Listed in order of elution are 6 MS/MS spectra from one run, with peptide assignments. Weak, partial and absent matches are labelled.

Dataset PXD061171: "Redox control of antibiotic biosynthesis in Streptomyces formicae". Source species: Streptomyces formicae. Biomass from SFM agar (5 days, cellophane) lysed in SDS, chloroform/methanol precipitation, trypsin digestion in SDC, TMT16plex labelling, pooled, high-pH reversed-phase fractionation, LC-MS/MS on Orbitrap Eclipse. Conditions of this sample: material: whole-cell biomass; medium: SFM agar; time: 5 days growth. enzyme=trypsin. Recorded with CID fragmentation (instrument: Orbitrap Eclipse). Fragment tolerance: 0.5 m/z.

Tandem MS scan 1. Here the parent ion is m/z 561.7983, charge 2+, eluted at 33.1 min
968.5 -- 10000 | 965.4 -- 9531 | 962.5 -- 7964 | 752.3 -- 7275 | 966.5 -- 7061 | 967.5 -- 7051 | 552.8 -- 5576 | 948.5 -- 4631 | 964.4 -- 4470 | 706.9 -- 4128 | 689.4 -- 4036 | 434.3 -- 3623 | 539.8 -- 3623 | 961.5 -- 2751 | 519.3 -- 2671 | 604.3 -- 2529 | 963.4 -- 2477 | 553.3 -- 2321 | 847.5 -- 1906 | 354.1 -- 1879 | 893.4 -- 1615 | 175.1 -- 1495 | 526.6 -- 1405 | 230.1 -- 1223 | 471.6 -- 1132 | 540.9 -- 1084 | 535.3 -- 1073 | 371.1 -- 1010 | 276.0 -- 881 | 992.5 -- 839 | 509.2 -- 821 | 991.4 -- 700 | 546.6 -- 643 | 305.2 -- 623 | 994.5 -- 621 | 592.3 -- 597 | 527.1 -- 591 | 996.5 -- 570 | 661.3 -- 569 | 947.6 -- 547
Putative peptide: (+304.21)-ETGC(+57.02)PVR
Assignment confidence: high, 98%
Competing matches: none in contention
Error: -0.3 ppm | Share of listed intensity explained: 27% | Species: Streptomyces formicae
Peak labels:
968.5 -- 10000 none | 965.4 -- 9531 none | 962.5 -- 7964 none | 752.3 -- 7275 b4 | 966.5 -- 7061 none | 967.5 -- 7051 none | 552.8 -- 5576 precursor-H2O^2 | 948.5 -- 4631 b6 | 964.4 -- 4470 none | 706.9 -- 4128 none | 689.4 -- 4036 y6 | 434.3 -- 3623 b1 | 539.8 -- 3623 none | 961.5 -- 2751 none | 519.3 -- 2671 none | 604.3 -- 2529 none | 963.4 -- 2477 none | 553.3 -- 2321 none | 847.5 -- 1906 none | 354.1 -- 1879 y3-NH3 | 893.4 -- 1615 none | 175.1 -- 1495 y1 | 526.6 -- 1405 none | 230.1 -- 1223 none | 471.6 -- 1132 none | 540.9 -- 1084 none | 535.3 -- 1073 b2 | 371.1 -- 1010 y3 | 276.0 -- 881 none | 992.5 -- 839 none | 509.2 -- 821 none | 991.4 -- 700 none | 546.6 -- 643 none | 305.2 -- 623 none | 994.5 -- 621 none | 592.3 -- 597 b3 | 527.1 -- 591 none | 996.5 -- 570 none | 661.3 -- 569 none | 947.6 -- 547 none

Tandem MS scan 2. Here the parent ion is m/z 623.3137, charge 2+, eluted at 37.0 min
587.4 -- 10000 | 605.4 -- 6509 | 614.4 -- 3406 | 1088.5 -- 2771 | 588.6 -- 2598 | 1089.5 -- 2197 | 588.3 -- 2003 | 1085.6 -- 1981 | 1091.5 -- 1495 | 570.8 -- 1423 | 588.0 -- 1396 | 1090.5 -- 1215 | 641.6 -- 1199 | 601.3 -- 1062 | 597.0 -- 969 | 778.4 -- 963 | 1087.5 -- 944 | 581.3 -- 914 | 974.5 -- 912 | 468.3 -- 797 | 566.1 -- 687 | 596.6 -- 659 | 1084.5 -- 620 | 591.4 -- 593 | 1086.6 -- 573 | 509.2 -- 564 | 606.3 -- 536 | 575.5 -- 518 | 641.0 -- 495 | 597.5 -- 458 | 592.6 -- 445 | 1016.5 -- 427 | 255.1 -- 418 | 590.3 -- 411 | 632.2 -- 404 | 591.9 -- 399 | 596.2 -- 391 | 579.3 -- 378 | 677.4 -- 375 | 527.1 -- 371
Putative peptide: (+304.21)-YTGTSC(+57.02)PR
Assignment confidence: fairly high, 90%
Competing matches: none in contention
Error: -1.3 ppm | Share of listed intensity explained: 13% | Species: Streptomyces formicae
Peak labels:
587.4 -- 10000 none | 605.4 -- 6509 none | 614.4 -- 3406 precursor-H2O^2 | 1088.5 -- 2771 none | 588.6 -- 2598 none | 1089.5 -- 2197 none | 588.3 -- 2003 none | 1085.6 -- 1981 none | 1091.5 -- 1495 none | 570.8 -- 1423 none | 588.0 -- 1396 none | 1090.5 -- 1215 none | 641.6 -- 1199 none | 601.3 -- 1062 none | 597.0 -- 969 none | 778.4 -- 963 y7 | 1087.5 -- 944 none | 581.3 -- 914 none | 974.5 -- 912 b6 | 468.3 -- 797 b1 | 566.1 -- 687 none | 596.6 -- 659 none | 1084.5 -- 620 none | 591.4 -- 593 none | 1086.6 -- 573 none | 509.2 -- 564 none | 606.3 -- 536 none | 575.5 -- 518 none | 641.0 -- 495 none | 597.5 -- 458 none | 592.6 -- 445 none | 1016.5 -- 427 none | 255.1 -- 418 y2-NH3 | 590.3 -- 411 none | 632.2 -- 404 none | 591.9 -- 399 none | 596.2 -- 391 none | 579.3 -- 378 none | 677.4 -- 375 y6 | 527.1 -- 371 none

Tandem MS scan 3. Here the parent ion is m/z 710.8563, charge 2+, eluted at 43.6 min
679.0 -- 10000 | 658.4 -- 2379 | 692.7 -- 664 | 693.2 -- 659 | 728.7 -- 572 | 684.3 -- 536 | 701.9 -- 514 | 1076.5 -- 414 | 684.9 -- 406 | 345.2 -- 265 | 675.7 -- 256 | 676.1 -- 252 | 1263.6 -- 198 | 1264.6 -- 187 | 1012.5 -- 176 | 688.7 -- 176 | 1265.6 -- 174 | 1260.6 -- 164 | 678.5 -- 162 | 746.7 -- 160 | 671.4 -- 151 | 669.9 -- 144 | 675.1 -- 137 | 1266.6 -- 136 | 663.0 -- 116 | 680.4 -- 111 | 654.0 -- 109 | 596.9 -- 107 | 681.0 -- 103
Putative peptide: (+304.21)-SSM(+15.99)YATDVAR
Assignment confidence: low, 60%
Competing matches: other - low, 40%
Peak labels:
679.0 -- 10000 none | 658.4 -- 2379 none | 692.7 -- 664 none | 693.2 -- 659 none | 728.7 -- 572 none | 684.3 -- 536 none | 701.9 -- 514 precursor-H2O^2 | 1076.5 -- 414 b7 | 684.9 -- 406 none | 345.2 -- 265 y3 | 675.7 -- 256 none | 676.1 -- 252 none | 1263.6 -- 198 none | 1264.6 -- 187 none | 1012.5 -- 176 none | 688.7 -- 176 none | 1265.6 -- 174 none | 1260.6 -- 164 none | 678.5 -- 162 none | 746.7 -- 160 none | 671.4 -- 151 none | 669.9 -- 144 none | 675.1 -- 137 none | 1266.6 -- 136 none | 663.0 -- 116 none | 680.4 -- 111 none | 654.0 -- 109 none | 596.9 -- 107 none | 681.0 -- 103 none

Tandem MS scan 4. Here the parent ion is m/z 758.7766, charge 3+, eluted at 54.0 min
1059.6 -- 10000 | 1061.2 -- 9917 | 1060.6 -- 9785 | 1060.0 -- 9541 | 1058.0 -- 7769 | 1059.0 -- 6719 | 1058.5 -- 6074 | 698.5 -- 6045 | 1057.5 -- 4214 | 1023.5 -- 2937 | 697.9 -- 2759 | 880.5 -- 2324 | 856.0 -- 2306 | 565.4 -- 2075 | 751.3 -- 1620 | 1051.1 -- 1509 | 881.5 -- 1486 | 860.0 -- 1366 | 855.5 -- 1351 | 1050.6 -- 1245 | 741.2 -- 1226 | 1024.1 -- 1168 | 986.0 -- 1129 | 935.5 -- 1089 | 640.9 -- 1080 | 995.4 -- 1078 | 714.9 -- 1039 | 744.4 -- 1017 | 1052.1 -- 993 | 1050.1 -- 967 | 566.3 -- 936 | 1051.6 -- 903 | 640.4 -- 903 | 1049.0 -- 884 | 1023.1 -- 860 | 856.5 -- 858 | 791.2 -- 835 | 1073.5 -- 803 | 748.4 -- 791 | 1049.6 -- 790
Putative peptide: (+304.21)-TAGTIVK(+304.21)DEGEGGK(+304.21)
Assignment confidence: fairly high, 90%
Competing matches: none in contention
Error: +1.4 ppm | Share of listed intensity explained: 18% | Species: Streptomyces formicae
Peak labels:
1059.6 -- 10000 none | 1061.2 -- 9917 none | 1060.6 -- 9785 none | 1060.0 -- 9541 none | 1058.0 -- 7769 none | 1059.0 -- 6719 none | 1058.5 -- 6074 none | 698.5 -- 6045 none | 1057.5 -- 4214 none | 1023.5 -- 2937 none | 697.9 -- 2759 b8^2 | 880.5 -- 2324 y6 | 856.0 -- 2306 b11^2 | 565.4 -- 2075 y3 | 751.3 -- 1620 y5 | 1051.1 -- 1509 none | 881.5 -- 1486 y6 M+1 | 860.0 -- 1366 none | 855.5 -- 1351 none | 1050.6 -- 1245 none | 741.2 -- 1226 none | 1024.1 -- 1168 none | 986.0 -- 1129 none | 935.5 -- 1089 y13^2 | 640.9 -- 1080 b7^2 | 995.4 -- 1078 y7 | 714.9 -- 1039 y8^2 | 744.4 -- 1017 none | 1052.1 -- 993 none | 1050.1 -- 967 none | 566.3 -- 936 y3 M+1 | 1051.6 -- 903 none | 640.4 -- 903 none | 1049.0 -- 884 none | 1023.1 -- 860 none | 856.5 -- 858 none | 791.2 -- 835 b10^2 | 1073.5 -- 803 none | 748.4 -- 791 b5 | 1049.6 -- 790 none

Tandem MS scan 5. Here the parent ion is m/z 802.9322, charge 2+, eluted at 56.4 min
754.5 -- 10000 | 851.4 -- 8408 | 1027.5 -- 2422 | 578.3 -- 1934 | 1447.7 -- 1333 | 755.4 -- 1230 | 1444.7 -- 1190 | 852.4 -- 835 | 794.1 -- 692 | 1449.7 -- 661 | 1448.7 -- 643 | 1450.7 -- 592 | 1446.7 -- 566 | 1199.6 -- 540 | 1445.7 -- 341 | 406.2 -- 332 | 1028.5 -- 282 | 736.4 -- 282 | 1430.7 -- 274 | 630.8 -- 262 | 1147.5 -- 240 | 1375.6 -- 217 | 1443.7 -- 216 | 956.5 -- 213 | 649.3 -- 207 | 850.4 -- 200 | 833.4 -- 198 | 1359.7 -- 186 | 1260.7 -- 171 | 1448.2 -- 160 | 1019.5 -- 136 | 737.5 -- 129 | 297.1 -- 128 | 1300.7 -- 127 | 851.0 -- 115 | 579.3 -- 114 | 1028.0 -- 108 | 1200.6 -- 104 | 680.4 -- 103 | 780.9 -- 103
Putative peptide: (+304.21)-TGDASDPAQLVAR
Assignment confidence: high, 99%
Competing matches: none in contention
Error: +0.5 ppm | Share of listed intensity explained: 79% | Species: Streptomyces formicae
Peak labels:
754.5 -- 10000 y7 | 851.4 -- 8408 b6 | 1027.5 -- 2422 y10 | 578.3 -- 1934 b3 | 1447.7 -- 1333 none | 755.4 -- 1230 y7 M+1 | 1444.7 -- 1190 none | 852.4 -- 835 b6 M+1 | 794.1 -- 692 precursor-H2O^2 | 1449.7 -- 661 none | 1448.7 -- 643 none | 1450.7 -- 592 none | 1446.7 -- 566 none | 1199.6 -- 540 y12 | 1445.7 -- 341 none | 406.2 -- 332 b1 | 1028.5 -- 282 none | 736.4 -- 282 b5 | 1430.7 -- 274 b12 | 630.8 -- 262 none | 1147.5 -- 240 b9 | 1375.6 -- 217 none | 1443.7 -- 216 none | 956.5 -- 213 y9 | 649.3 -- 207 b4 | 850.4 -- 200 none | 833.4 -- 198 none | 1359.7 -- 186 b11 | 1260.7 -- 171 b10 | 1448.2 -- 160 none | 1019.5 -- 136 b8 | 737.5 -- 129 b5 M+1 | 297.1 -- 128 none | 1300.7 -- 127 none | 851.0 -- 115 none | 579.3 -- 114 b3 M+1 | 1028.0 -- 108 none | 1200.6 -- 104 y12 M+1 | 680.4 -- 103 none | 780.9 -- 103 none

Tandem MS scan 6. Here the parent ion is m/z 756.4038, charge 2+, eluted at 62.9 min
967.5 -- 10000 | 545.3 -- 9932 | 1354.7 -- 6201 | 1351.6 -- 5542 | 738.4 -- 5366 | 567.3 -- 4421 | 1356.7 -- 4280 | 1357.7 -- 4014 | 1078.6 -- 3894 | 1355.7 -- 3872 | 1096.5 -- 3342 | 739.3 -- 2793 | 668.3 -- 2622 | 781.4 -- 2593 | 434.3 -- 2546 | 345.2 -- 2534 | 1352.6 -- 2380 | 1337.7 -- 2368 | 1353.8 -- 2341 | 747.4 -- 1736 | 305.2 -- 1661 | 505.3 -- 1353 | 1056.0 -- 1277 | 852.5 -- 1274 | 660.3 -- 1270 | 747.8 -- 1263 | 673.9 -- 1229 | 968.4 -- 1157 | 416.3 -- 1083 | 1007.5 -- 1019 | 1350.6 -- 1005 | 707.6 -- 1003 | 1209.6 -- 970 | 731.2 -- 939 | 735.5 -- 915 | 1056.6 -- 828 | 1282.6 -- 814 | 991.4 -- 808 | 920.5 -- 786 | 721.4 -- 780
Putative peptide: (+304.21)-EAYIADELQR
Assignment confidence: high, 99%
Competing matches: none in contention
Error: -1.4 ppm | Share of listed intensity explained: 45%
Peak labels:
967.5 -- 10000 b6 | 545.3 -- 9932 y4 | 1354.7 -- 6201 none | 1351.6 -- 5542 none | 738.4 -- 5366 none | 567.3 -- 4421 none | 1356.7 -- 4280 none | 1357.7 -- 4014 none | 1078.6 -- 3894 y9 | 1355.7 -- 3872 none | 1096.5 -- 3342 b7 | 739.3 -- 2793 none | 668.3 -- 2622 b3 | 781.4 -- 2593 b4 | 434.3 -- 2546 b1 | 345.2 -- 2534 none | 1352.6 -- 2380 none | 1337.7 -- 2368 b9 | 1353.8 -- 2341 none | 747.4 -- 1736 precursor-H2O^2 | 305.2 -- 1661 none | 505.3 -- 1353 b2 | 1056.0 -- 1277 none | 852.5 -- 1274 b5 | 660.3 -- 1270 y5 | 747.8 -- 1263 none | 673.9 -- 1229 none | 968.4 -- 1157 b6 M+1 | 416.3 -- 1083 y3 | 1007.5 -- 1019 y8 | 1350.6 -- 1005 none | 707.6 -- 1003 none | 1209.6 -- 970 b8 | 731.2 -- 939 none | 735.5 -- 915 none | 1056.6 -- 828 none | 1282.6 -- 814 none | 991.4 -- 808 none | 920.5 -- 786 none | 721.4 -- 780 none